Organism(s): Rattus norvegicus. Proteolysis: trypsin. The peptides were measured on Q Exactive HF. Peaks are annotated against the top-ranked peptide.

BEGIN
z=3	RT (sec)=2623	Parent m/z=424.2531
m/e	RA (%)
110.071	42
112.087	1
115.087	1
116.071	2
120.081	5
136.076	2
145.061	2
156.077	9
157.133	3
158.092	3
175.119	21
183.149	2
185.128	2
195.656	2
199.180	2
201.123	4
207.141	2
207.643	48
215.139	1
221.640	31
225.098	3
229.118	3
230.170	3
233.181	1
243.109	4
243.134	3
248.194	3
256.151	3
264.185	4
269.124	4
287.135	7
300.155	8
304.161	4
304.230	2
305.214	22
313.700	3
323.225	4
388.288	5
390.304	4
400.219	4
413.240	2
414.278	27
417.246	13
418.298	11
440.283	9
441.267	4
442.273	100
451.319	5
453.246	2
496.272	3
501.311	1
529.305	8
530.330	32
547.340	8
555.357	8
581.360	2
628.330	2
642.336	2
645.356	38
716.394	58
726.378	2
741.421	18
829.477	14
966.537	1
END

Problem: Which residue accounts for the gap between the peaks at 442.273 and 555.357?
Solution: A gap of 113.084 fits leucine or isoleucine (L/I), residue mass 113.084.

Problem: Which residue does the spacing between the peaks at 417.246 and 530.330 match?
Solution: A gap of 113.084 fits leucine or isoleucine (L/I), residue mass 113.084.

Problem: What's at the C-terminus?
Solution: Arginine, R.

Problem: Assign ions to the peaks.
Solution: 175.119 y1 | 304.161 y2 | 417.246 y3 | 530.330 y4 | 645.356 y5 | 716.394 y6 | 829.477 y7 | 442.273 b1 | 221.640 b1^2 | 555.357 b2 | 313.700 b3^2 | 741.421 b4 | 158.092 y1-17 | 287.135 y2-17 | 400.219 y3-17 | 628.330 y5-17 | 414.278 a1 | 157.133 internal IA-28 | 185.128 internal IA | 201.123 internal DI-28 | 215.139 internal IE-28 | 229.118 internal DI | 243.134 internal IE | 300.155 internal IAD | 413.240 internal IADI | 110.071 Imm-H | 112.087 Imm-R-17 | 305.214 cleaved tag

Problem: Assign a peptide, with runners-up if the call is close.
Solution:
  (tmtpro)-HIADIIER (0.99)

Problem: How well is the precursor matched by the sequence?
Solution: Expected m/z 424.2528; deviation +0.7 ppm.

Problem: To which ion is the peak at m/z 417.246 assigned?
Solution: m/z 417.246: y3, the last 3 residues (IER), charge 1+.

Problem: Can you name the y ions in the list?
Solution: y1, y2, y3, y4, y5, y6 and y7.

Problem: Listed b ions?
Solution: b1, b2, b3 and b4.